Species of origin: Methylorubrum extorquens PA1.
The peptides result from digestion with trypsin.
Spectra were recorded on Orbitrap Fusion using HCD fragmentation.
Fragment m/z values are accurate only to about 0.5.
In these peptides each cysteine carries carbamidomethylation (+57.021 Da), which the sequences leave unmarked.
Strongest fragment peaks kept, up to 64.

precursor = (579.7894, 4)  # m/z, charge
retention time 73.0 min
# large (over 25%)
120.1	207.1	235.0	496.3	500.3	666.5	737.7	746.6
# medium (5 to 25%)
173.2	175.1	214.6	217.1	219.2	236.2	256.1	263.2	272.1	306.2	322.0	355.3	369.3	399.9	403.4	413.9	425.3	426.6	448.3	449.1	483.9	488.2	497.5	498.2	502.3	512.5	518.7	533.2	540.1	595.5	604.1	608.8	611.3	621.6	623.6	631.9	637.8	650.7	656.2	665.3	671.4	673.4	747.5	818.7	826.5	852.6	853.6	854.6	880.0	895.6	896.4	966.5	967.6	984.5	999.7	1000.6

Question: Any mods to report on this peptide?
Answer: None.

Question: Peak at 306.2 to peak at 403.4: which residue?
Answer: The step is 97.2; proline (P) has residue mass 97.1 and matches it.

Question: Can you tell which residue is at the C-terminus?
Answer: That is arginine (R).

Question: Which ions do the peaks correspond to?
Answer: 175.1 (y1 +R), 425.3 (y3 +HI), 496.3 (y4 +A), 595.5 (y5 +V), 666.5 (y6 +A), 737.7 (y7 +A), 852.6 (y8 +D), 999.7 (y9 +F), 306.2 (b3 +SFA), 403.4 (b4 +P), 207.1 (a2), 120.1 (F immonium), 853.6 (y8 iso1), 1000.6 (y9 iso1)

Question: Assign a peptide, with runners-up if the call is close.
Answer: SFAPERADDAASVFDAAVAHIR
Confidence: almost certain

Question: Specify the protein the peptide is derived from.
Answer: Transcription-repair-coupling factor (mfd, A0AAX3WE50), residues 402 to 423.

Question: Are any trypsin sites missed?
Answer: 1 missed: after R6.